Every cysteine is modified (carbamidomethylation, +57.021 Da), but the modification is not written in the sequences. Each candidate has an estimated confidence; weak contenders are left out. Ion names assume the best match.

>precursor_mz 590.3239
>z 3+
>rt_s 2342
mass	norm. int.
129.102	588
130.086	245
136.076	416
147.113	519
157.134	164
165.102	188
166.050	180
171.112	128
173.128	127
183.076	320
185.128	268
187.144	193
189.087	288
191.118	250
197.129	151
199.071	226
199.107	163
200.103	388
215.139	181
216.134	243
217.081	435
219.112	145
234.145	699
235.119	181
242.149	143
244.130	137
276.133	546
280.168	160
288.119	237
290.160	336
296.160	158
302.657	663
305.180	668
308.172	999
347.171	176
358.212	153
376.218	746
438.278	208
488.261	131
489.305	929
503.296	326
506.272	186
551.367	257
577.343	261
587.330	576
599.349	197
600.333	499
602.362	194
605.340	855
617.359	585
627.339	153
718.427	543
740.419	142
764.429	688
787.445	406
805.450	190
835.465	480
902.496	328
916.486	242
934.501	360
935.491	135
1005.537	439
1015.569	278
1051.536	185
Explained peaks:
y1	147.113
y2	234.145
y3	305.180
y4	376.218
y5	489.305
y6	617.359
y7	764.429
y8	835.465
y10	1051.536
b2	171.112
b3	308.172
b5	506.272
b6	605.340
b7	718.427
b8	805.450
b9	934.501
b10	1005.537
y1-18	129.102
y1-17	130.086
y2-18	216.134
y4-18	358.212
y6-18	599.349
y6-17	600.333
b3-18	290.160
b5-18	488.261
b6-18	587.330
b8-18	787.445
b9-18	916.486
a6	577.343
LA-28 internal	157.134
LA internal	185.128
SE-28 internal	189.087
AF-28 internal	191.118
SE-18 internal	199.071
PT internal	199.107
SE internal	217.081
AF internal	219.112
HP internal	235.119
QL internal	242.149
FQ internal	276.133
SEA internal	288.119
AFQ internal	347.171
Matches:
* GLHPTVISEAFQLAASK	0.99
Precursor mass error: -1.2 ppm
Matched intensity: 76%
Bonds covered: 14 of 16
From protein: T-complex protein 1 subunit delta (EmuJ_000909400, A0A068YGI4)
Location: 115-131
Species: Echinococcus multilocularis
Residues the ladder does not order: G1-L2, P4-T5

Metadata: The sample was sourced from Echinococcus multilocularis. Experimental condition: material: metacestode vesicle tissue; method: nanoLC C18, Q Exactive, data-dependent label-free. The digestion used trypsin. The data were collected using HCD fragmentation.